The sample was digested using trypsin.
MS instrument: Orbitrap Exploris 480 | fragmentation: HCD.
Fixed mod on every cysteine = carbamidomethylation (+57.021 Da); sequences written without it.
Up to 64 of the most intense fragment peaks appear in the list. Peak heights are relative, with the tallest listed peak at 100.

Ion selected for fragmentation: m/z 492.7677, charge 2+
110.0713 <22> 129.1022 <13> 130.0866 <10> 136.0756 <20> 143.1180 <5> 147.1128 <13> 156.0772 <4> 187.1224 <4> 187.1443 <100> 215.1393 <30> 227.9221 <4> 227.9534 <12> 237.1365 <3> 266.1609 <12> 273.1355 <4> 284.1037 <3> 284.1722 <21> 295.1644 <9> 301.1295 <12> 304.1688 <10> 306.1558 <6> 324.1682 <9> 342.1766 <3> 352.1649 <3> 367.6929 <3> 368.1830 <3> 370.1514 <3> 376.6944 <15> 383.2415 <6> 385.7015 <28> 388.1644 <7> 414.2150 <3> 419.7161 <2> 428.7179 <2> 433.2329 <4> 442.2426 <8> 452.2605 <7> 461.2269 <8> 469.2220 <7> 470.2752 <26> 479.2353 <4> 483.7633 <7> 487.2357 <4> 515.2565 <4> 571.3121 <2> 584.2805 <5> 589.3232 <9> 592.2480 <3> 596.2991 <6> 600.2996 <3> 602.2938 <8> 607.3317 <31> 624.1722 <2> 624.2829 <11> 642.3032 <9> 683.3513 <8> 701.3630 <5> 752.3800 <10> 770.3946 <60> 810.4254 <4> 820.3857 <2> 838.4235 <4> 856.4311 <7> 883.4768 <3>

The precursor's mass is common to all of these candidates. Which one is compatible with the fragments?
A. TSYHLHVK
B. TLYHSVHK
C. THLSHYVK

Candidate B, TLYHSVHK. Matches (b and y ions) = 7 for A, 16 for B and 5 for C.

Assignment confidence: 99%
Peak identities:
110.07 → imm H
129.10 → y1-H2O
130.09 → y1-NH3
136.08 → imm Y
147.11 → y1
187.14 → a2
215.14 → b2
237.14 → VH internal
266.16 → y2-H2O
273.14 → YH-CO internal
284.17 → y2
295.16 → y5-H2O^2
301.13 → YH internal
304.17 → y5^2
306.16 → HSV-H2O internal
324.17 → HSV internal
342.18 → b6-H2O^2
370.15 → YHS-H2O internal
376.69 → y6-H2O^2
383.24 → y3
385.70 → y6^2
388.16 → YHS internal
414.22 → LYH internal
419.72 → b7^2
442.24 → y7^2
452.26 → y4-H2O
461.23 → HSVH internal
470.28 → y4
483.76 → p-H2O^2
515.26 → b4
584.28 → b5-H2O
589.32 → y5-H2O
602.29 → b5
607.33 → y5
683.35 → b6-H2O
701.36 → b6
752.38 → y6-H2O
770.39 → y6
810.43 → a7
838.42 → b7
883.48 → y7